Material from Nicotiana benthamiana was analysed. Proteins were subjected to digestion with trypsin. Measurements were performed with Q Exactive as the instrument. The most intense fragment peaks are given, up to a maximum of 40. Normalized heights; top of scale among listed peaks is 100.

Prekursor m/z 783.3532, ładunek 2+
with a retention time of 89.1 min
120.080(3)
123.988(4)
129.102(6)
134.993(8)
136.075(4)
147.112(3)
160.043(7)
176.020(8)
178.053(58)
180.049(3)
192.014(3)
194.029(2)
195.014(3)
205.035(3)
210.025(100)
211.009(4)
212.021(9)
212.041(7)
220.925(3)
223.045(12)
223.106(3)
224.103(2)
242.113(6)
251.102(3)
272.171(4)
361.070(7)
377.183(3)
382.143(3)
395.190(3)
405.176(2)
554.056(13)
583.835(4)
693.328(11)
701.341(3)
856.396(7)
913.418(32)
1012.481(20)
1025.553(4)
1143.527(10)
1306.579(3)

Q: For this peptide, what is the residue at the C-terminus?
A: The residue is arginine (R).

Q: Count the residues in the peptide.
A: Number of residues: 14.

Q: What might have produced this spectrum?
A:
1. ATSYMVGYGSNYPR | 0.99

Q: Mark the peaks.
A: y2 (272.17), y6 (693.33), y7 (856.40), y8 (913.42), y9 (1012.48), y10 (1143.53), y11 (1306.58), b3-H2O (242.11), b4-H2O (405.18), internal VGYG (377.18), internal SYM (382.14), immonium Y (136.08)